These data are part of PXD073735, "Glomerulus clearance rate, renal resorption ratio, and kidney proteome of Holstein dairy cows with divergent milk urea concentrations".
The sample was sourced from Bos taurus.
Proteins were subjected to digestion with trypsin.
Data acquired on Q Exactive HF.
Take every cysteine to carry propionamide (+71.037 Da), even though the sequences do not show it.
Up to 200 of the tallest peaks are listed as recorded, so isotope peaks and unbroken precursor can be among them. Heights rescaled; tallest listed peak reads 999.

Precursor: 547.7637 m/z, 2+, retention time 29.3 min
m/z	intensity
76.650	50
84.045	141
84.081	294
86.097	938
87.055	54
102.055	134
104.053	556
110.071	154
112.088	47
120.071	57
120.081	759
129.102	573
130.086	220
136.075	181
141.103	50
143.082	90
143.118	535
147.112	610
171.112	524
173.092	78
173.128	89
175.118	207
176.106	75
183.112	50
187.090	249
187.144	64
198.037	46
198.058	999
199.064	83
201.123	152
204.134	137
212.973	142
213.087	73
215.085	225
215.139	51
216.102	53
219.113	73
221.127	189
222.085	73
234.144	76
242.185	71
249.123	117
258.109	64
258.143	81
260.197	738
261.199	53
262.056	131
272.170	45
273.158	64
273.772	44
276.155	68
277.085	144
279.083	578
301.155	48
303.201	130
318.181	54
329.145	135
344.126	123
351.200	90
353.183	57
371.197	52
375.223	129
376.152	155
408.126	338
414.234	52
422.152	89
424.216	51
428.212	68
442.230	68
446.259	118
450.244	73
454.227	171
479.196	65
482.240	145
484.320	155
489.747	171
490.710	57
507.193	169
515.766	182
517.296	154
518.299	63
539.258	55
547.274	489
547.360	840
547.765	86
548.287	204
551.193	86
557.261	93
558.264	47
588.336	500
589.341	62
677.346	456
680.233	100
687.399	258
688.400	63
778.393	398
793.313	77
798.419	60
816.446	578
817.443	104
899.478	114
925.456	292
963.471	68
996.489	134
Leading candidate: MM(ox)EVAAADIK - 98%
Mods: oxidation on M2
Calculated monoisotopic mass: 1093.5148 Da
Bonds covered: 9 of 9
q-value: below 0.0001
Protein: Cytosolic non-specific dipeptidase (CNDP2, Q3ZC84)
Location: 44-53
Precursor neutral mass: 1093.513 Da
Order taken from the database: none
Marked peaks:
m/z 86.097: imm. L/I
m/z 260.197: y2
m/z 147.112: y1
m/z 279.083: b2
m/z 816.446: y8
m/z 129.102: y1-H2O
m/z 104.053: imm. M
m/z 588.336: y6
m/z 408.126: b3
m/z 84.081: imm. K-NH3
m/z 687.399: y7
m/z 215.085: b2-CH4SO
m/z 130.086: y1-NH3
m/z 515.766: prec-CH4SO++
m/z 507.193: b4
m/z 376.152: int(M(ox)EV)
m/z 517.296: y5
m/z 482.240: y9++
m/z 84.045: imm. E-H2O
m/z 329.145: int(AAAD)
m/z 102.055: imm. E
m/z 375.223: y3
m/z 344.126: b3-CH4SO
m/z 446.259: y4
m/z 899.478: y9-CH4SO
m/z 817.443: y8 iso1
m/z 547.765: prec++
m/z 450.244: y9-CH4SO++
m/z 242.185: y2-H2O
m/z 963.471: y9
m/z 479.196: a4
m/z 258.109: int(AAD)
m/z 688.400: y7 iso1
m/z 518.299: y5 iso1
m/z 589.341: y6 iso1
m/z 539.258: prec-NH3++
m/z 261.199: y2 iso1